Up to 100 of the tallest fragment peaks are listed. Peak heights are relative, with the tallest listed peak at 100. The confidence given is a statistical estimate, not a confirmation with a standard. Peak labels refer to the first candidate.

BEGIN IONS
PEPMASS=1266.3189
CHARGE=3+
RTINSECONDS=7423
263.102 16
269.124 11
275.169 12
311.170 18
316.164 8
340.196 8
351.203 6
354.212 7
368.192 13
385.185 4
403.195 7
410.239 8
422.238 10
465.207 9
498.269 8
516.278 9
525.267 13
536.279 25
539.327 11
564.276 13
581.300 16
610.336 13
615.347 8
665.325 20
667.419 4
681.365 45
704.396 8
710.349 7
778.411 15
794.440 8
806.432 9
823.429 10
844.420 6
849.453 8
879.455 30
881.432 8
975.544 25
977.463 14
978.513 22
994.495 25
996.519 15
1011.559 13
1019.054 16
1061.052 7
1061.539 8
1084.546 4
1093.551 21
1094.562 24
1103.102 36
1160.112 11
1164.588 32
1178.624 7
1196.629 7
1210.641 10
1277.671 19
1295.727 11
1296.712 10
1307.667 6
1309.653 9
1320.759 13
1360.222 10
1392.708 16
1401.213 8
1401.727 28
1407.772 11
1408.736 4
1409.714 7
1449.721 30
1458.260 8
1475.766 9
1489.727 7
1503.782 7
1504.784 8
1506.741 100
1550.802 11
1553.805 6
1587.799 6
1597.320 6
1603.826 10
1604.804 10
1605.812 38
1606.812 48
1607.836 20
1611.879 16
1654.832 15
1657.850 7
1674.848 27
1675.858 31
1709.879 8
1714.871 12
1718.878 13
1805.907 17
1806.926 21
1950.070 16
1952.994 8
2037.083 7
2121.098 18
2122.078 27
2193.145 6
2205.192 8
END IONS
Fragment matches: 275.169 -> y(3) +AGK | 422.238 -> y(4) +F | 536.279 -> y(5) +N | 665.325 -> y(6) +E | 778.411 -> y(7) +L | 879.455 -> y(8) +T | 978.513 -> y(9) +V | 1093.551 -> y(10) +D | 1164.588 -> y(11) +A | 1277.671 -> y(12) +L | 1392.708 -> y(13) +D | 1449.721 -> y(14) +G | 1506.741 -> y(15) +G | 1605.812 -> y(16) +V | 1718.878 -> y(17) +L | 1805.907 -> y(18) +S | 1952.994 -> y(19) +F | 2121.098 -> y(21) +PA | 1061.052 -> y(21)++ | 1401.727 -> y(28)++ | 1458.260 -> y(29)++ +L | 1550.802 -> y(31)++ +GQ | 1657.850 -> y(33)++ +VD | 1714.871 -> y(34)++ +N | 269.124 -> b(3) +GNP | 368.192 -> b(4) +V | 581.300 -> b(6) +NV | 994.495 -> b(10) | 1475.766 -> b(15) | 1604.804 -> b(16) +Q[Deamidated] | 1675.858 -> b(17) +A | 1409.714 -> b(29)++ | 1489.727 -> y(15)-NH3 | 465.207 -> b(5)-NH3 | 564.276 -> b(6)-NH3 | 977.463 -> b(10)-NH3 | 1307.667 -> b(27)-H2O++ | 340.196 -> a(4) | 311.170 -> internal NPV | 316.164 -> internal PAF | 354.212 -> internal PQK | 403.195 -> internal PAFS | 410.239 -> internal PVNV | 516.278 -> internal PAFSL | 525.267 -> internal PVNVD | 615.347 -> internal PAFSLV | 1094.562 -> y(10) iso1 | 1606.812 -> y(16) iso1
First choice: GNPVNVDGQLPQKGAQ[Deamidated]APAFSLVGGDLADVTLENFAGK as its M+1 isotope, probability 0.75; GNPVNVDGQLPQ[Deamidated]KGAQAPAFSLVGGDLADVTLENFAGK as its M+1 isotope, probability 0.05; GNPVNVDGQLPQKGAQAPAFSLVGGDLADVTLENFAGK as its M+2 isotope, probability 0.05
Measured neutral mass: 3795.935 Da (M+1 peak)

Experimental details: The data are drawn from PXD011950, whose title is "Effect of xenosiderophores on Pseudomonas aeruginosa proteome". Organism(s): Pseudomonas aeruginosa PAO1. Cells lysed by sonication; protein precipitated with ammonium acetate in methanol, reduced, alkylated and digested with trypsin; nanoLC-MS/MS on an EASY-nLC 1000 with a Q Exactive Plus, label-free shotgun proteomics. Conditions of this sample: strain: PAO1; material: cell lysate; medium: iron-starvation medium. Enzymatic digestion was performed using trypsin.